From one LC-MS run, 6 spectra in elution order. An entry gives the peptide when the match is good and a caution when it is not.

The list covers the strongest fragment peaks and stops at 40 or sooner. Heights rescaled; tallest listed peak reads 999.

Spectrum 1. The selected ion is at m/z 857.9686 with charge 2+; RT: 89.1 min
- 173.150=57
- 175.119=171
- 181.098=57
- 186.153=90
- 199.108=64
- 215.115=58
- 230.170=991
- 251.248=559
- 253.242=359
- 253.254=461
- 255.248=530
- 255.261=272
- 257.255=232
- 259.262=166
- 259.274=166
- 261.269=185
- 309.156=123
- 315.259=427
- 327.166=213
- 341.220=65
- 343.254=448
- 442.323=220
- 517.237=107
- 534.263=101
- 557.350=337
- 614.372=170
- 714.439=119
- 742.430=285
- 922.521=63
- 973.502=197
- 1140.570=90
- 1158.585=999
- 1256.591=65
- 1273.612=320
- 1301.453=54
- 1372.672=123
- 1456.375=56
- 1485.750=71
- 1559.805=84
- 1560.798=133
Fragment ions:
y11: 1158.59
intact tag: 230.17
b1: 343.25
a1: 315.26
b3: 557.35
y12: 1273.61
b5: 742.43
b2: 442.32
internal-QPT: 327.17
y9: 973.50
y1: 175.12
b4: 614.37
y13: 1372.67
internal-QPT-H2O: 309.16
a5: 714.44
y5-NH3: 517.24
y5: 534.26
y11-H2O: 1140.57
y12-NH3: 1256.59
internal-PT: 199.11
b7-H2O: 922.52
y2-NH3: 215.12
internal-PT-H2O: 181.10
Suggested sequence: [+229.1629]-IVN[+0.9840]GQPTQINTSGR [99%]
Theoretical neutral mass: 1713.9213 Da; Organism: Mytilus galloprovincialis; Measured neutral mass: 1713.923 Da

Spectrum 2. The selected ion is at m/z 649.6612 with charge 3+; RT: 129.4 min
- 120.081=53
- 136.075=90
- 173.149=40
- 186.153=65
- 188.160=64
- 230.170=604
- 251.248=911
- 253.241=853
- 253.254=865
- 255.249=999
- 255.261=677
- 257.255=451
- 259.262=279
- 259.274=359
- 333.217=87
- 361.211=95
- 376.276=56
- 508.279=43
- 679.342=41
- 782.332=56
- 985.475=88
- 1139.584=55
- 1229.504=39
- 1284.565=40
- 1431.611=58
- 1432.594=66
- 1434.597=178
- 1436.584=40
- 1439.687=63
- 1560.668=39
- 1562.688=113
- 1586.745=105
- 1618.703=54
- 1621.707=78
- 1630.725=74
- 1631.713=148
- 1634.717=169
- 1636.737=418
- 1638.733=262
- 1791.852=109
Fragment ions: none
Suggested sequence: unknown
Measured neutral mass: 1945.962 Da

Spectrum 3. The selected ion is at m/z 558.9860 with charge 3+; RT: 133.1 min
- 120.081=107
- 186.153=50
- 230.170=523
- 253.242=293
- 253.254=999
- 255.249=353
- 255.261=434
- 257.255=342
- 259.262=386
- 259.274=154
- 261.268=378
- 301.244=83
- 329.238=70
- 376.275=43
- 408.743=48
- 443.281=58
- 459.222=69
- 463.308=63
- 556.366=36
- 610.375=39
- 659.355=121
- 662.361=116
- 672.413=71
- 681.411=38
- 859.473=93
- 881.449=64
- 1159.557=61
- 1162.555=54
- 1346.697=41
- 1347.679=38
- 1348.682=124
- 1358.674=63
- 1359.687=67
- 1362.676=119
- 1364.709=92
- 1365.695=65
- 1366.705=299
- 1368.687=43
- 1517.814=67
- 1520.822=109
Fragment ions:
intact tag: 230.17
imm F: 120.08
a1: 301.24
b1: 329.24
b6: 881.45
y2: 463.31
b2: 443.28
y1: 376.28
y3: 610.38
y4: 681.41
b3: 556.37
Suggested sequence: [+229.1629]-VNLTSDIAFSK[+229.1629] plus a sodium ion in place of a proton (+21.982 Da), site not determined [40%]
Measured neutral mass: 1673.936 Da

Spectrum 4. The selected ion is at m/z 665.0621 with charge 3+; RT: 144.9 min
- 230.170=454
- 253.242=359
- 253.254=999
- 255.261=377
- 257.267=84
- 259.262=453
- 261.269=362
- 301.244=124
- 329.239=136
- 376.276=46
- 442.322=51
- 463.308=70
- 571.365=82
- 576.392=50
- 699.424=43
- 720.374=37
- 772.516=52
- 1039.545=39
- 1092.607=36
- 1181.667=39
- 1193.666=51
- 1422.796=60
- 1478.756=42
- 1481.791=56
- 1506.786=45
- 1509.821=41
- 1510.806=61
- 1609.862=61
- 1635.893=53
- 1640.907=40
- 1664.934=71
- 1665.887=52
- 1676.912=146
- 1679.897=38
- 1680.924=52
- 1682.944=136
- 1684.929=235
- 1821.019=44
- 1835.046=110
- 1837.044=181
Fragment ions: none
Suggested sequence: none found
Measured neutral mass: 1992.164 Da

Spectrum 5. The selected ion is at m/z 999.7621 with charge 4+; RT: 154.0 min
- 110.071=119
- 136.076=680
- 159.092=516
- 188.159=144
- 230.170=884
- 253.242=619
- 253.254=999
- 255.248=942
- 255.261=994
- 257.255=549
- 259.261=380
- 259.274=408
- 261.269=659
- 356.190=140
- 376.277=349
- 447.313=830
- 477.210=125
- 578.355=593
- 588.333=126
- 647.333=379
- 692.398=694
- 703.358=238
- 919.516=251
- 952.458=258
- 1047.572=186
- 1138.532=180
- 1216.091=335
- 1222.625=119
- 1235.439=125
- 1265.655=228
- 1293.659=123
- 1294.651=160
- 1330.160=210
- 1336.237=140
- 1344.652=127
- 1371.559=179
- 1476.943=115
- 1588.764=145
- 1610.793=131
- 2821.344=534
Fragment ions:
intact tag: 230.17
y2: 447.31
y4: 692.40
imm Y: 136.08
y3: 578.36
imm W: 159.09
b10 2+: 647.33
y1: 376.28
b19 2+: 1216.09
y6: 919.52
b4: 703.36
y7: 1047.57
internal-QNI: 356.19
b3: 588.33
b10: 1293.66
b9: 1222.63
Suggested sequence: [+229.1629]-SDRDGYVSIAWPNVRPSWN[+0.9840]GQAYVQNINMAK[+229.1629] [80%]; else [+229.1629]-SDRDGYVSIAWPN[+0.9840]VRPSWNGQAYVQNINMAK[+229.1629] [10%]
Organism: Mytilus galloprovincialis; Measured neutral mass: 3995.019 Da

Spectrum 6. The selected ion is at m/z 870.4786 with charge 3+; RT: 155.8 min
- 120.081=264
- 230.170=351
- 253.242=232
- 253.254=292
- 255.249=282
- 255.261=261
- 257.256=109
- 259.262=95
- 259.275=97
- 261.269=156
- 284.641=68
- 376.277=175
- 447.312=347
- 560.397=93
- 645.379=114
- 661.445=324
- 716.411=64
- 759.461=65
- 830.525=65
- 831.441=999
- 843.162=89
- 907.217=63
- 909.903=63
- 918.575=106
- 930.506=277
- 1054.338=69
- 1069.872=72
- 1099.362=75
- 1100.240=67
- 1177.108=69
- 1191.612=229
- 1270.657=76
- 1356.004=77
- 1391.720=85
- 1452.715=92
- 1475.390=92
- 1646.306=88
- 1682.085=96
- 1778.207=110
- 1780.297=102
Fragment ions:
b7: 831.44
intact tag: 230.17
y2: 447.31
y4: 661.45
b8: 930.51
imm F: 120.08
b10: 1191.61
y1: 376.28
b5: 645.38
y7: 918.58
y3: 560.40
b6: 716.41
Suggested sequence: [+229.1629]-LSGTGADVFNVNADTGSITLAK[+229.1629] [90%]
Theoretical neutral mass: 2608.4114 Da; Organism: Mytilus galloprovincialis; Measured neutral mass: 2608.414 Da

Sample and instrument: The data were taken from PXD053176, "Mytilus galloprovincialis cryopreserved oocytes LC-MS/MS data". The sample is from Mytilus galloprovincialis. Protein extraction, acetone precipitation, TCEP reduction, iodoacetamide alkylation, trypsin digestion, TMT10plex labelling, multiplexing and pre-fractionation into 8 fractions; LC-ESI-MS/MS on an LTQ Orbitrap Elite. The sample: material: oocytes; multiplexed conditions: seawater control, DMSO 1.5 M, ethylene glycol 1.5 M, each cryoprotectant with flash freezing or monitored slow freezing; fraction: 6. The sample was digested using trypsin. Recorded on LTQ Orbitrap Elite.